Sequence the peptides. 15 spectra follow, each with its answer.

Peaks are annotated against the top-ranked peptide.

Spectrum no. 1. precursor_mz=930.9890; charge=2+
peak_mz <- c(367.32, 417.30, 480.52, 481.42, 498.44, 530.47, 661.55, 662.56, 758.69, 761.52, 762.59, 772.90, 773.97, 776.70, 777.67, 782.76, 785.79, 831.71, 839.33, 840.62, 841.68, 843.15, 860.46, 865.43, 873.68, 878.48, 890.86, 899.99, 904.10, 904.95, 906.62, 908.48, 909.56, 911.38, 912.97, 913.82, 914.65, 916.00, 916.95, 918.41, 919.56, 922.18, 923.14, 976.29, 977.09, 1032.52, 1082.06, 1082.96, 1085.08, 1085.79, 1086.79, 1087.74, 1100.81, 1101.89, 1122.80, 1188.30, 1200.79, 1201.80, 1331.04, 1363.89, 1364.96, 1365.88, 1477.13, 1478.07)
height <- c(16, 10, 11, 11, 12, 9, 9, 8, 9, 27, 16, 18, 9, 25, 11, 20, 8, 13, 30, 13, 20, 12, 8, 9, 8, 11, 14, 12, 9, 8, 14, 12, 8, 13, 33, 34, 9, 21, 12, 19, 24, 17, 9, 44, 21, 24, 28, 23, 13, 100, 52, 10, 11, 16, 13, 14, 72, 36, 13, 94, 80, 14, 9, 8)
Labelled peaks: b5-H2O = 480.52; b5 = 498.44; b6 = 661.55; b7-H2O = 758.69; y6 = 761.52; y6 isotope = 762.59; b7 = 776.70; b7 isotope = 777.67; y13^2 = 782.76; y14^2 = 839.33; b8 = 873.68; parent-H2O^2 = 922.18; y9 = 1085.79; y9 isotope = 1086.79; b10 = 1100.81; y10 = 1200.79; y10 isotope = 1201.80; y11 = 1363.89; y11 isotope = 1364.96
Best hit: ALLSIYDPQVSEEQIR [0.99]
Protein: UDP-glucose 6-dehydrogenase (SELMODRAFT_172186, D8R4C3)
Precursor neutral mass: 1859.963 Da

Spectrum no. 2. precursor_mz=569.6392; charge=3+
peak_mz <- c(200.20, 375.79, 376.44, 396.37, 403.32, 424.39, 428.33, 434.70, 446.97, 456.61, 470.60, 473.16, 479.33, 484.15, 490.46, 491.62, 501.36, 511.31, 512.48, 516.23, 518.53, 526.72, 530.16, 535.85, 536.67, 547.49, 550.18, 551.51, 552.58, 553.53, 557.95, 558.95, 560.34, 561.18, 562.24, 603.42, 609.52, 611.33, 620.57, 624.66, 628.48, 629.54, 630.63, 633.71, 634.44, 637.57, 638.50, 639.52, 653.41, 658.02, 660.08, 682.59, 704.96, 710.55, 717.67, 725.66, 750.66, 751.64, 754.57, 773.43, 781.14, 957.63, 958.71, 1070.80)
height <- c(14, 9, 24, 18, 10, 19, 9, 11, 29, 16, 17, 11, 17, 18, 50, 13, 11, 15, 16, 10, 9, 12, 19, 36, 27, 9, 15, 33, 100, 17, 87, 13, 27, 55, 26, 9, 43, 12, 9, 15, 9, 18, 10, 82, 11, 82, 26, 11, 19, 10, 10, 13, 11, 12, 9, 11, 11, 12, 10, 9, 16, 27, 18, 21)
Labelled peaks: y3 = 403.32; b4-H2O = 424.39; b9-H2O^2 = 470.60; b9^2 = 479.33; y8^2 = 484.15; y4 = 490.46; y4 isotope = 491.62; b5-NH3 = 512.48; b10^2 = 535.85; b11^2 = 609.52; b6 = 628.48; y11^2 = 633.71; y5 = 637.57; y5 isotope = 638.50; y13^2 = 725.66; y6 = 750.66; b9 = 957.63; b9 isotope = 958.71; b10 = 1070.80
Best hit: EQAISVLSELFSQQK [0.99]
Precursor neutral mass: 1705.896 Da

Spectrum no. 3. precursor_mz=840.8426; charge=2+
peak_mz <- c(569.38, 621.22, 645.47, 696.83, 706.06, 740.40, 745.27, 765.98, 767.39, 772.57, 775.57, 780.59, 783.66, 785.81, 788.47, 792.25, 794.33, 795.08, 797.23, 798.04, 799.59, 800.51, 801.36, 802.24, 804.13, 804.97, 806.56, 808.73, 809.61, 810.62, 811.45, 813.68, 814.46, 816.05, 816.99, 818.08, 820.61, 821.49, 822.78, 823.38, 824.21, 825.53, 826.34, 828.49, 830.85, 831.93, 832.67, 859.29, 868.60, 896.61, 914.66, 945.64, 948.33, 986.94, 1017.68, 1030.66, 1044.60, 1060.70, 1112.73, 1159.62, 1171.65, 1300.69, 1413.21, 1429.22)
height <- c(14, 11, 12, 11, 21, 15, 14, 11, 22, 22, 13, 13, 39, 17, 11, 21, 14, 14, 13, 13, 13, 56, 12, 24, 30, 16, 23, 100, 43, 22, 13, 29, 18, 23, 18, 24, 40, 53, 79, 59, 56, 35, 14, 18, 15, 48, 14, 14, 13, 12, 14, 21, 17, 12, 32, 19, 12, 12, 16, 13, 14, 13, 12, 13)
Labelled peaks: y5 = 569.38; b5-H2O = 621.22; b6 = 767.39; y13^2 = 783.66; parent-H2O^2 = 831.93; y10 = 1171.65; y11 = 1300.69
Best hit: DHQEEQESEGFM(+15.99)AK [0.90]
Precursor neutral mass: 1679.671 Da

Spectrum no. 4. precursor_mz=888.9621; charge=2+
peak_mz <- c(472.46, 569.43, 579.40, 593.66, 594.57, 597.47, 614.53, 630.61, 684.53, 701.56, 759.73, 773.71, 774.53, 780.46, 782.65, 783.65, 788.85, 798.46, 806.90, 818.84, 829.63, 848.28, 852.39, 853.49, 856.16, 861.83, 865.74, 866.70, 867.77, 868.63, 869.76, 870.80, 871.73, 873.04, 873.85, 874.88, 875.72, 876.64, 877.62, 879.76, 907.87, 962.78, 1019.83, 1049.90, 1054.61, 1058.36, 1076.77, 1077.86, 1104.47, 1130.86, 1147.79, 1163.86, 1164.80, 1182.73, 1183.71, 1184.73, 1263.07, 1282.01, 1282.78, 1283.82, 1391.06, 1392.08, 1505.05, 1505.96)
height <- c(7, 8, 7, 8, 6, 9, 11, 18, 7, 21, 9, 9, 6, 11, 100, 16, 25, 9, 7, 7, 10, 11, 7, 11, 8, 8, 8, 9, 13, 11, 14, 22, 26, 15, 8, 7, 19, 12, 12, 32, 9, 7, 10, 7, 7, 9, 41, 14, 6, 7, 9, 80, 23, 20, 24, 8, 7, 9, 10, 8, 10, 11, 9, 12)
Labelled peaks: y4 = 472.46; b6-NH3 = 597.47; b6 = 614.53; y6 = 630.61; b7-NH3 = 684.53; b7 or y7 = 701.56; b9-NH3 = 798.46; y9 = 875.72; y9 isotope = 876.64; parent-H2O^2 = 879.76; y10 = 962.78; y11 = 1019.83; y12 = 1076.77; y12 isotope = 1077.86; b13 = 1147.79; y13 = 1163.86; y13 isotope = 1164.80; y15 = 1391.06; y16 = 1505.96
Best hit: SLADNISGGSSSAGTAILR [0.99]
Precursor neutral mass: 1775.910 Da

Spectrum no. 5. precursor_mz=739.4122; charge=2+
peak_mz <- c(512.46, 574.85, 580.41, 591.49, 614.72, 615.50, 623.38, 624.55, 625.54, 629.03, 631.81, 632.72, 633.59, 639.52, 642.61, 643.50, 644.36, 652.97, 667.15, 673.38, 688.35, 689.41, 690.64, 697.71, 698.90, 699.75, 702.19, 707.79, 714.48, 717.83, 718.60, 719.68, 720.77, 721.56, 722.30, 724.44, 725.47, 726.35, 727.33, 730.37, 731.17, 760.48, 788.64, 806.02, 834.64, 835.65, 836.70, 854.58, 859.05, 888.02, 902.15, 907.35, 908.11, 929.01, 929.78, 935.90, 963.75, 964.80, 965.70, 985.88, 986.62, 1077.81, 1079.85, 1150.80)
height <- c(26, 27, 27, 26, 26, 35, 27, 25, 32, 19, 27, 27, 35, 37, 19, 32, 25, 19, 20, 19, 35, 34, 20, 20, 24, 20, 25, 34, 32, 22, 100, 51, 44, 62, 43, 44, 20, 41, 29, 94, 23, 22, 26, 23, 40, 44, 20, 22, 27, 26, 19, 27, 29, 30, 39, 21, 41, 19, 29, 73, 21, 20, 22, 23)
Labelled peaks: b6-H2O = 625.54; y12^2 = 633.59; y6 = 639.52; b6 = 643.50; parent-H2O^2 = 730.37; y8 = 835.65; y8 isotope = 836.70; y10 = 1079.85
Best hit: LVEGPFVPPQAPAR [0.90]
Precursor neutral mass: 1476.810 Da

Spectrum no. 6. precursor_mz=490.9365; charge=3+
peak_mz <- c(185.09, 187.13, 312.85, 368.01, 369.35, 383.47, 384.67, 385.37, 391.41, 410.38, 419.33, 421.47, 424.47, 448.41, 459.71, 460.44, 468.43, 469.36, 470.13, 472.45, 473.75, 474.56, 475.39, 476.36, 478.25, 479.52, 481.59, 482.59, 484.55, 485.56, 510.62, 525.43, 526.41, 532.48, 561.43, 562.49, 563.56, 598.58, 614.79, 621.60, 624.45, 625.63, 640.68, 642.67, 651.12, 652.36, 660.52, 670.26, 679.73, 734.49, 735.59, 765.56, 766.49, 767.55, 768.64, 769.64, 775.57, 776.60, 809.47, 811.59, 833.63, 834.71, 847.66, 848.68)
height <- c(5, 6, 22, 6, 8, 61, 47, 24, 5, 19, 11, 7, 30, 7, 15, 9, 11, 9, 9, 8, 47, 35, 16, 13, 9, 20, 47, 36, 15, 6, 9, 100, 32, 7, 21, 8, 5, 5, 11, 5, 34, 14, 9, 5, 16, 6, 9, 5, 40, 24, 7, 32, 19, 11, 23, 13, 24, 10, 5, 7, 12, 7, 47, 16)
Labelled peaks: y6^2 = 312.85; b7^2 = 368.01; y7^2 = 369.35; b4 = 421.47; b8^2 = 424.47; y4 = 468.43; b9^2 = 473.75; y5 = 525.43; y5 isotope = 526.41; y6 = 624.45; y6 isotope = 625.63; y12^2 = 651.12; y13^2 = 679.73; b7 = 734.49; b7 isotope = 735.59; b8 = 847.66; b8 isotope = 848.68
Best hit: IGLHPSEIVGGYTK [0.99]
Precursor neutral mass: 1469.788 Da

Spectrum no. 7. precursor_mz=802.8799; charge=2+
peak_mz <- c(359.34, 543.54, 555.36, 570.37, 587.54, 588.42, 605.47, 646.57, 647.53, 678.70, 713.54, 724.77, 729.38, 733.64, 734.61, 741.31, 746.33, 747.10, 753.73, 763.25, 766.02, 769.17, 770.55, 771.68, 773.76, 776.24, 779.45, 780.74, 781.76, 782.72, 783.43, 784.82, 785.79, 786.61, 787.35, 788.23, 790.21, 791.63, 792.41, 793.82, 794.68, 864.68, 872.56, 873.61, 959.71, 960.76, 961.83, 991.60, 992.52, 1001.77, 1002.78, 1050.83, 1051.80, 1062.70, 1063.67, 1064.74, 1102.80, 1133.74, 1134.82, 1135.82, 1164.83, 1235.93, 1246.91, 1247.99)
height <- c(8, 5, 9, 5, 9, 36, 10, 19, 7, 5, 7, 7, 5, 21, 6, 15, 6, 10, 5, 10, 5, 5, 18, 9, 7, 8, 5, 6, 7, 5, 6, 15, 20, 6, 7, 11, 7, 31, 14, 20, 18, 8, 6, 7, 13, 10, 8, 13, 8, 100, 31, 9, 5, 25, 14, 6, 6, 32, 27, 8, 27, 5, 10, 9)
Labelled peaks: b6 = 555.36; y5 = 646.57; y5 isotope = 647.53; a8 = 713.54; y6 = 733.64; y6 isotope = 734.61; b8 = 741.31; y7 = 864.68; b9 = 872.56; b10 = 959.71; y9 = 1050.83; y9 isotope = 1051.80; y12 = 1235.93
Best hit: (+42.01)-AQQGGAGEMSPVQFR [0.90]
Precursor neutral mass: 1603.745 Da

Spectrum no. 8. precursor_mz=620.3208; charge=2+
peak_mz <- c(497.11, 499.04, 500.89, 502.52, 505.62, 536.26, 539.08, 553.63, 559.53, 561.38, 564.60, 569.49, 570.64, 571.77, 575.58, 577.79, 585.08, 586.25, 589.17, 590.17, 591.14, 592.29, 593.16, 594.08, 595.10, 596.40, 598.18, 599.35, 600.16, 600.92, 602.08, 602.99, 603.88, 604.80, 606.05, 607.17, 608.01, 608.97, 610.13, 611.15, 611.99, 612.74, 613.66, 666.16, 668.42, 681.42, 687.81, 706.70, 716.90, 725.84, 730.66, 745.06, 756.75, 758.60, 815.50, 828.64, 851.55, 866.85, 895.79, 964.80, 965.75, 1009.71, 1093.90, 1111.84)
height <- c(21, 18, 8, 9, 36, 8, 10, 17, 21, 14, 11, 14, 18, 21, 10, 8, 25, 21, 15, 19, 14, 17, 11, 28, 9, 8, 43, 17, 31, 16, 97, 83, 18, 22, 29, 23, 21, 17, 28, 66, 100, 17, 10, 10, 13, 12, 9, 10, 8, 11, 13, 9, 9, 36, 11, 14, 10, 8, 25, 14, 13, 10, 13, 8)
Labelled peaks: y4 = 502.52; y9^2 = 505.62; y5 = 559.53; parent-H2O^2 = 611.15; b6 = 681.42; y7 = 758.60; b8 = 851.55; y8 = 895.79; y9 = 1009.71
Best hit: TENHAQGLLEK [0.99]
Precursor neutral mass: 1238.627 Da

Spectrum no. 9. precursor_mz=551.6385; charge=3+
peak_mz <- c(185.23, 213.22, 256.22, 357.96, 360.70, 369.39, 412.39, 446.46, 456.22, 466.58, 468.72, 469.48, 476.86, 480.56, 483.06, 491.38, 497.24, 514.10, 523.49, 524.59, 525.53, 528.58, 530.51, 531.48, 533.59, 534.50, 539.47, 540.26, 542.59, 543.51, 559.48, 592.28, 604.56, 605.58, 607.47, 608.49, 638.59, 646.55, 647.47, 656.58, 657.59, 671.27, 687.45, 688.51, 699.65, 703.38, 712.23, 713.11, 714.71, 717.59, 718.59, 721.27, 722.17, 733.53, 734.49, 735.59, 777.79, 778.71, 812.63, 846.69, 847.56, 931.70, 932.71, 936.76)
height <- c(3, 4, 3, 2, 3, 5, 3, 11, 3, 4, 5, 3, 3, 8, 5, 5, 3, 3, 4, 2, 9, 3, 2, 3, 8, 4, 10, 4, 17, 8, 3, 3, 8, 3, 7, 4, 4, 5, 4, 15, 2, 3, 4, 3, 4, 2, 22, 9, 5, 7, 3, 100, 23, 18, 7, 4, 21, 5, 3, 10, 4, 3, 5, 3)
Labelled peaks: a2 = 185.23; b2 = 213.22; b7^2 = 412.39; y8^2 = 466.58; y4 = 491.38; b9^2 = 525.53; y5 = 604.56; y5 isotope = 605.58; y11^2 = 656.58; y12-H2O^2 = 712.23; y6 = 717.59; y6 isotope = 718.59; y12^2 = 721.27; y13^2 = 777.79; y8 = 931.70
Best hit: VLEENHTLIIGWTK [0.99]
Precursor neutral mass: 1651.894 Da

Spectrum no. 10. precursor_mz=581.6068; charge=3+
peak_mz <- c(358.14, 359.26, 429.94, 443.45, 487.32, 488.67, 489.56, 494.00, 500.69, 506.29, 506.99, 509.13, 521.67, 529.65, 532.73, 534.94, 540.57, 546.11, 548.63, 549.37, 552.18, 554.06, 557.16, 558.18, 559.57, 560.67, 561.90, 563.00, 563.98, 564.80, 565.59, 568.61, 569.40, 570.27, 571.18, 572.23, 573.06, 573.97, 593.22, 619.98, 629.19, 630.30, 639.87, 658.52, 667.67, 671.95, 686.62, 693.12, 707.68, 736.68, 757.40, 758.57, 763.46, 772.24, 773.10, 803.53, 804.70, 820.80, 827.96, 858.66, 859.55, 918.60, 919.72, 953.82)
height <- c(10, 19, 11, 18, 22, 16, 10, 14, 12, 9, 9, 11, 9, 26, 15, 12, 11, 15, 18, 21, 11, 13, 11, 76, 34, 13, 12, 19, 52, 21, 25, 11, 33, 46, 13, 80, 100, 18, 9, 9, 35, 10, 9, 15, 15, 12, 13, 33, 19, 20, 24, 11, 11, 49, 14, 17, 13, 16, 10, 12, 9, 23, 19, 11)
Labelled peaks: y3 = 359.26; y9^2 = 429.94; b8^2 = 443.45; y4 = 487.32; y10^2 = 494.00; b9^2 = 500.69; y5 or b11^2 = 558.18; b12^2 or y12^2 = 593.22; y6 or b13^2 = 629.19; b14^2 = 693.12; b15^2 = 736.68; b7 = 757.40; b7 isotope = 758.57
Best hit: DGRDDVVQDGGAAQSPR [0.99]
Precursor neutral mass: 1741.799 Da

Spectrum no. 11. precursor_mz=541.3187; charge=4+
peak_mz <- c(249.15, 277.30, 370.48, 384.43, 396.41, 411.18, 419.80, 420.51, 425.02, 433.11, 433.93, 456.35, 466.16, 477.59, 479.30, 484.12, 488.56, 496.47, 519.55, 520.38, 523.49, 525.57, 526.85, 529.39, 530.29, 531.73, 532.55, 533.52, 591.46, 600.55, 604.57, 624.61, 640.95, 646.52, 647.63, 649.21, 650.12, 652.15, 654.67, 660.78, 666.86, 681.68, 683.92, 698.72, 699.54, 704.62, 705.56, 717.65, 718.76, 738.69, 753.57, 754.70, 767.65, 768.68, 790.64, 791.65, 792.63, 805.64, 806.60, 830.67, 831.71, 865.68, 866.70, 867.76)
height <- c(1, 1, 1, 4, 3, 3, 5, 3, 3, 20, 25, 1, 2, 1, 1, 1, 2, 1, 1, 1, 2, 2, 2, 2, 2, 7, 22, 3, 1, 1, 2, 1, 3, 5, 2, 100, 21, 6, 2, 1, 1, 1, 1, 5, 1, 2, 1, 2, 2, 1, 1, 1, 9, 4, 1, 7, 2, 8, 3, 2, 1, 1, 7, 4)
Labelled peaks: b7^2 = 384.43; y12^3 = 433.11; b8^2 = 433.93; y12^2 = 649.21; b6 = 654.67; y13^2 = 698.72; b7 = 767.65; b7 isotope = 768.68; b8 = 866.70; b8 isotope = 867.76
Best hit: IEKPVSLVPVRPNISDSALK [0.98]
Precursor neutral mass: 2161.246 Da

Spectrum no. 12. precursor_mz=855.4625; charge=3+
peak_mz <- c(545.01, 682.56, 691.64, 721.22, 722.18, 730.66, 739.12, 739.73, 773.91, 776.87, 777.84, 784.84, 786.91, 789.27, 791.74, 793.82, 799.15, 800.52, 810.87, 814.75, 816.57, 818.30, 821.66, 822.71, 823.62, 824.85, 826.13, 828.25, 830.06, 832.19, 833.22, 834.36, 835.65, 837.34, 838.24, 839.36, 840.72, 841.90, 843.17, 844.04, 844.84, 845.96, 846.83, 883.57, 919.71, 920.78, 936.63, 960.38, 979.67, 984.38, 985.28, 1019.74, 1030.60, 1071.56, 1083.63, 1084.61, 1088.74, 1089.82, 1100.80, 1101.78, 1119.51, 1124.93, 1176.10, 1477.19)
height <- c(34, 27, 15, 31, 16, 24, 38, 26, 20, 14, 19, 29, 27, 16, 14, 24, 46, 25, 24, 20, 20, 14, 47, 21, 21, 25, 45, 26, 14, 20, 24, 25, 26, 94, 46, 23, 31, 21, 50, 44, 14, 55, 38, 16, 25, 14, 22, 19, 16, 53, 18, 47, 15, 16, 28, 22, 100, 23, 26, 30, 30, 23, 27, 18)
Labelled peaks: y11^2 = 545.01; b13^2 = 682.56; y15^2 = 721.22; b14^2 = 739.12; y16^2 = 799.15; b8 = 840.72; b8 isotope = 841.90; b16-H2O^2 = 843.17; y18^2 = 919.71; y19^2 = 984.38; y20^2 = 1019.74; y11-NH3 or b21-H2O^2 = 1071.56; y21^2 = 1083.63; y11 = 1088.74; y11 isotope = 1089.82; y22^2 = 1119.51; y23^2 = 1176.10
Best hit: TLLAQAELQRPAALPEADAVTSNGK [0.99]
Precursor neutral mass: 2563.366 Da

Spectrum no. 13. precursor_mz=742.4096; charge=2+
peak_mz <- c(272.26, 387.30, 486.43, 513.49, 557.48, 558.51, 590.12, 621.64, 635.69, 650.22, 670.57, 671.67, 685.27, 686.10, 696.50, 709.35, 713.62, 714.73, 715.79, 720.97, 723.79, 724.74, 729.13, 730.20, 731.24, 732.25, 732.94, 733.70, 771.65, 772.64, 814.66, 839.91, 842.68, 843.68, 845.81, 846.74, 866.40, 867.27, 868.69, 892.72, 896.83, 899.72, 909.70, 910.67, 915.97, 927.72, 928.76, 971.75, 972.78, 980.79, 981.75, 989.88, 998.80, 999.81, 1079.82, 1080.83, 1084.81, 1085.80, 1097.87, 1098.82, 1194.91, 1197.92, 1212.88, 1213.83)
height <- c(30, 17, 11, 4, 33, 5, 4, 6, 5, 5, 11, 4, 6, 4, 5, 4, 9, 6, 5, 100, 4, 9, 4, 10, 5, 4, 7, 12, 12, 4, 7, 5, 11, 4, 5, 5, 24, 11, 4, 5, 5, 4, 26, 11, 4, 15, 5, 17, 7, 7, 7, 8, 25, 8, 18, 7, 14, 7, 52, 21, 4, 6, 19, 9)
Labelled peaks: y2 = 272.26; y3 = 387.30; y4 = 486.43; b5 = 513.49; y5 = 557.48; y5 isotope = 558.51; y12^2 = 650.22; y6 = 670.57; y6 isotope = 671.67; b7-NH3 = 696.50; b7 = 713.62; b7 isotope = 714.73; parent-H2O^2 = 733.70; y7 = 771.65; y7 isotope = 772.64; b8 = 814.66; y8 = 842.68; y8 isotope = 843.68; a9 = 899.72; b9-H2O = 909.70; b9 = 927.72; b9 isotope = 928.76; y9 = 971.75; y9 isotope = 972.78; b10-H2O = 980.79; b10 = 998.80; b10 isotope = 999.81; b11-H2O = 1079.82; y10 = 1084.81; y10 isotope = 1085.80; b11 = 1097.87; b11 isotope = 1098.82; b12-H2O = 1194.91; y11 = 1197.92; b12 = 1212.88; b12 isotope = 1213.83
Best hit: NATLLEATLAVDPR [0.99]
Precursor neutral mass: 1482.805 Da

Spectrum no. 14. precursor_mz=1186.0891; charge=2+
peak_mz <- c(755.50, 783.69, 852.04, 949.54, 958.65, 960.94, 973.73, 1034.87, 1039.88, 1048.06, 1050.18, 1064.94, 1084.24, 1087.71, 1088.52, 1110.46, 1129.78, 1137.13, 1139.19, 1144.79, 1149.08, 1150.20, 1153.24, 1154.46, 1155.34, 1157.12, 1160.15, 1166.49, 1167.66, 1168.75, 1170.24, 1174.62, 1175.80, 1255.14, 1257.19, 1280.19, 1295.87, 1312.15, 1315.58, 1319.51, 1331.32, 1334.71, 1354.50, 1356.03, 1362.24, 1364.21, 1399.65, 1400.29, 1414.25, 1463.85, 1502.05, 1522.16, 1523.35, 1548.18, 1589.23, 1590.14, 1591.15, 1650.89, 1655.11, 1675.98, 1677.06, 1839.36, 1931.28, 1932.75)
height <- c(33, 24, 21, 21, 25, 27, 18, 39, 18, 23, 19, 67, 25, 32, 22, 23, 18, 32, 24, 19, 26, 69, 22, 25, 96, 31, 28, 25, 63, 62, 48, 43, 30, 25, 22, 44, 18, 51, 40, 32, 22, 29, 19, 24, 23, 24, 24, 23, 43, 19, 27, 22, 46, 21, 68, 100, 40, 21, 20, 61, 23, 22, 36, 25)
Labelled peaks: b9 = 783.69; y9 = 1087.71; y9 isotope = 1088.52; b14 = 1356.03; y13 = 1589.23; y14 = 1675.98; y14 isotope = 1677.06; b19 = 1931.28
Best hit: AIAAAVAQSPEFQAFAEDIFM(+15.99)K [0.90]
Precursor neutral mass: 2370.164 Da

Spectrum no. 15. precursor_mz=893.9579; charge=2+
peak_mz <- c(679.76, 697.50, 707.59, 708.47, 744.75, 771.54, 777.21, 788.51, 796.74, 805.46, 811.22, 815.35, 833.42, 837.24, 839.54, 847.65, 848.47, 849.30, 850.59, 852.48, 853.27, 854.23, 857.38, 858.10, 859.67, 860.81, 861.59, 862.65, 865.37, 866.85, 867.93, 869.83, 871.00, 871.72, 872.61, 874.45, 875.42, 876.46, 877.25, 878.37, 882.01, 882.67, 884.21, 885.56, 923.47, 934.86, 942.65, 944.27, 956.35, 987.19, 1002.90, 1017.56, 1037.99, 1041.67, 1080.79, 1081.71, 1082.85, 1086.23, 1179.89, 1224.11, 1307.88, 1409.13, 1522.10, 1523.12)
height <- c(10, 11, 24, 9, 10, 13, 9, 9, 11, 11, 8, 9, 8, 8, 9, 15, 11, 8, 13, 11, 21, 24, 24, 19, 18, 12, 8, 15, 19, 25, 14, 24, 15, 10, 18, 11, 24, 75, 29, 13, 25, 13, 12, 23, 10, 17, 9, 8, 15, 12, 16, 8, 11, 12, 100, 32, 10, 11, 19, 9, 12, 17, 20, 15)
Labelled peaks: b6 = 707.59; b6 isotope = 708.47; y10 = 1080.79; y10 isotope = 1081.71; y11 = 1179.89; y12 or b12 = 1307.88; y13 = 1409.13; y14 = 1522.10; y14 isotope = 1523.12
Best hit: HQLTQVPETSSVSFAR [0.98]
Precursor neutral mass: 1785.901 Da

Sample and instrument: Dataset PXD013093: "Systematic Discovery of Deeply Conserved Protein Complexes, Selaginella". Species of origin: Selaginella moellendorffii. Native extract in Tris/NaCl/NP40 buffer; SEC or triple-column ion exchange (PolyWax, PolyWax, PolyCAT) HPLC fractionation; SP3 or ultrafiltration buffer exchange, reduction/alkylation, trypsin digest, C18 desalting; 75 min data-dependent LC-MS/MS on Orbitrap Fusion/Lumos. The protein sample was treated with trypsin for digestion. Analysis was carried out on Orbitrap Fusion Lumos. Fragment m/z values are accurate only to about 0.5.